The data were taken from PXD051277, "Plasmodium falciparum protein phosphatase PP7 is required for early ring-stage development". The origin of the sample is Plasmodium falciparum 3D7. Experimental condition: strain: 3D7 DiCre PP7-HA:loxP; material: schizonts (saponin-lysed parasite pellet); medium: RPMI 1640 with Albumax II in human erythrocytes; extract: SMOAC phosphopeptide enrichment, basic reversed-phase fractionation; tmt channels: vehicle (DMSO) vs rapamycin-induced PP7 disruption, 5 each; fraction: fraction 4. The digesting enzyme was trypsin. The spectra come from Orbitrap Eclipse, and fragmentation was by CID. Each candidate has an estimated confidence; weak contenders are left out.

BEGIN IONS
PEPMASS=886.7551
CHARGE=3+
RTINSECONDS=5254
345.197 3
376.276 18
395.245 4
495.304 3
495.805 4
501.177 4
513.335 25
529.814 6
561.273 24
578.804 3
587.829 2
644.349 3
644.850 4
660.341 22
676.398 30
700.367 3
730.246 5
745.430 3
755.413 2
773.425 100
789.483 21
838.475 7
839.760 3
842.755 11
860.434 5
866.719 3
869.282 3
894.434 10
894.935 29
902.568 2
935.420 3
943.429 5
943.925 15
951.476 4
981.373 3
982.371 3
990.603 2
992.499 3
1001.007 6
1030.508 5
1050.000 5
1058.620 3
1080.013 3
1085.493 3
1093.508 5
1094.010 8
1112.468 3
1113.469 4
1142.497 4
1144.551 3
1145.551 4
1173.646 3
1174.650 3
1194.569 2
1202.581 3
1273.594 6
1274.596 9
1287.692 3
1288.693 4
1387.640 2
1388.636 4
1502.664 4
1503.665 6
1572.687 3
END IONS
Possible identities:
- [+229.1629]-DTDVLPC[+57.0215]NENDS[+79.9663]SIIYHK[+229.1629] (moderate)
- [+229.1629]-DTDVLPC[+57.0215]NENDSS[+79.9663]IIYHK[+229.1629] (very weak)
The site of the modification is ambiguous.
Source protein: Uncharacterized protein (PF3D7_0609700, C6KSU4)
Species: Plasmodium falciparum
Peaks accounted for, assuming the first:
* 773.425 = b5
* 676.398 = y3
* 513.335 = y2
* 561.273 = b3
* 660.341 = b4
* 789.483 = y4
* 376.276 = y1
* 894.434 = y13-98^2+
* 1274.596 = b9 M+1
* 1503.665 = b11 M+1
* 1273.594 = b9
* 529.814 = y7-98^2+
* 730.246 = internal PC[+57.0215]NEND
* 943.429 = y13^2+
* 1030.508 = b7
* 1288.693 = y9-98 M+1
* 644.850 = y9-98^2+ M+1
* 1388.636 = b10 M+1
* 395.245 = y4^2+
* 1145.551 = b8 M+1
* 501.177 = internal PC[+57.0215]NE
* 1502.664 = b11
* 1174.650 = y8-98 M+1
* 1173.646 = y8-98
* 1058.620 = y7-98
* 1287.692 = y9-98
* 745.430 = a5
* 644.349 = y9-98^2+
* 495.304 = y6^2+
* 1144.551 = b8
* 578.804 = y7^2+
* 345.197 = b1
* 755.413 = b5-18
* 1387.640 = b10
* 902.568 = y5